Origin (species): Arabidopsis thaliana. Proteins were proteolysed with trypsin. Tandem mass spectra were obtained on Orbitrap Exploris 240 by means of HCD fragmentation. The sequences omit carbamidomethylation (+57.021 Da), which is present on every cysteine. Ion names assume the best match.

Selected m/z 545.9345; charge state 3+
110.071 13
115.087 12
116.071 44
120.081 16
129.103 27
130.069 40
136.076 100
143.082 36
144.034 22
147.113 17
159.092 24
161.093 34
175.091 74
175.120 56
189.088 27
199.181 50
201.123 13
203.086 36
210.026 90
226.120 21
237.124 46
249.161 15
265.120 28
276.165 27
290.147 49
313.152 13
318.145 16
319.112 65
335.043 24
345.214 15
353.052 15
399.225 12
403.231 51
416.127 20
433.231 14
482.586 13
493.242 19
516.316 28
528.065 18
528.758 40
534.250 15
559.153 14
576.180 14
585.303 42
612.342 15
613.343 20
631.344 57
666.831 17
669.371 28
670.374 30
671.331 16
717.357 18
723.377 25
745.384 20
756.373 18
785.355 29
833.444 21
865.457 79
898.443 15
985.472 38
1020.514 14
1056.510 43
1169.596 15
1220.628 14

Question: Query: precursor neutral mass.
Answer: Applying (m/z − 1.00728) × 3 yields 1634.782 Da.

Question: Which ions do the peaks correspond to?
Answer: 175.120 y1, 276.165 y2, 534.250 y4, 785.355 y6, 898.443 y7, 985.472 y8, 493.242 y8²⁺, 1056.510 y9, 528.758 y9²⁺, 1169.596 y10, 585.303 y10²⁺, 666.831 y11²⁺, 717.357 y12²⁺, 203.086 b2, 175.091 a2, 110.071 imm. H, 136.076 imm. Y

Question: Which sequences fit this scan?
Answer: MATYLASLNHEETR
Certainty: 99%

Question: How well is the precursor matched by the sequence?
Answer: Using the theoretical m/z of 545.9314, one obtains an error of +5.7 ppm.

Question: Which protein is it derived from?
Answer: Porphobilinogen deaminase, chloroplastic (HEMC, Q43316), residues 286 to 299; number of other genes with the same peptide: 2.